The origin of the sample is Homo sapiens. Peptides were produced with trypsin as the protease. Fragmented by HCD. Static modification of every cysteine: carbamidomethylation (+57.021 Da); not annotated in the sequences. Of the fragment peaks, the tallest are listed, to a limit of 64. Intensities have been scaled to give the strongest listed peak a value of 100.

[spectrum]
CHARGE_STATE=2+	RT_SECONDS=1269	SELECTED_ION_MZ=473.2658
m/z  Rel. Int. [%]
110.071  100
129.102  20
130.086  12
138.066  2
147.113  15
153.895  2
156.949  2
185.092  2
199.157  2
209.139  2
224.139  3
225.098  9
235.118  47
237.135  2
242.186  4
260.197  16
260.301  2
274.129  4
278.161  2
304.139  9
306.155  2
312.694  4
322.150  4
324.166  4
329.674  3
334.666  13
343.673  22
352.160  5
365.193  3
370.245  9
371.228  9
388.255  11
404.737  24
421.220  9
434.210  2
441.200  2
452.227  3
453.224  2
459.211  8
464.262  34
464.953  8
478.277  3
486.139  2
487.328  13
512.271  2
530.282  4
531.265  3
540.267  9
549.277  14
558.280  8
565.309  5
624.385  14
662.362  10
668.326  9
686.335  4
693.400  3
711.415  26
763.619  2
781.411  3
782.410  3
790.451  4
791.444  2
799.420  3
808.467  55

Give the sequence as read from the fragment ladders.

Precursor m/z 473.2658, charge 2+, neutral mass 944.517 Da.

y fragments, read from the C-terminus, starting with one water and one proton (19.018):
y1 147.113: +128.095 = K
y2 260.197: +113.084 = L/I
y3 388.255: +128.058 = Q
y4 487.328: +99.073 = V
y5 624.385: +137.057 = H
y6 711.415: +87.030 = S
y7 808.467: +97.052 = P
MH+ exceeds the last y ion by 137.06, corresponding to H

b series, read from the N-terminus, beginning at a proton (1.007):
b2 235.118: +234.111 = maybe A + Y, or F + S, or H + P; order not shown
b3 322.150: +87.032 = S
b4 459.211: +137.061 = H
b5 558.280: +99.069 = V
b6 686.335: +128.055 = Q
b7 799.420: +113.085 = L/I
From the end of the b ladder to the whole peptide (MH+, less water): 128.09 = K

Calculated mass 944.519 Da; matched peptide HPSHVQLK. The mass differences alone cannot distinguish L from I.

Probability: 0.99
Labelled peaks: {"110.071": "H immonium", "129.102": "y_1-H2O", "130.086": "y_1-NH3", "147.113": "y_1", "185.092": "int(PS)", "209.139": "int(HV-CO)", "225.098": "int(SH)", "235.118": "b_2", "237.135": "int(HV)", "242.186": "y_2-H2O", "260.197": "y_2", "304.139": "b_3-H2O", "306.155": "int(SHV-H2O)", "312.694": "y_5(2+)", "322.150": "b_3", "324.166": "int(SHV)", "334.666": "b_6-H2O(2+)", "343.673": "b_6(2+)", "365.193": "int(HVQ)", "370.245": "y_3-H2O", "371.228": "y_3-NH3", "388.255": "y_3", "404.737": "y_7(2+)", "421.220": "int(PSHV)", "441.200": "b_4-H2O", "452.227": "int(SHVQ)", "459.211": "b_4", "464.262": "p-H2O(2+)", "478.277": "int(HVQL)", "487.328": "y_4", "530.282": "a_5", "540.267": "b_5-H2O", "549.277": "int(PSHVQ)", "558.280": "b_5", "624.385": "y_5", "662.362": "int(PSHVQL)", "668.326": "b_6-H2O", "686.335": "b_6", "693.400": "y_6-H2O", "711.415": "y_6", "781.411": "b_7-H2O", "782.410": "b_7-H2O iso1", "790.451": "y_7-H2O", "791.444": "y_7-NH3", "799.420": "b_7", "808.467": "y_7"}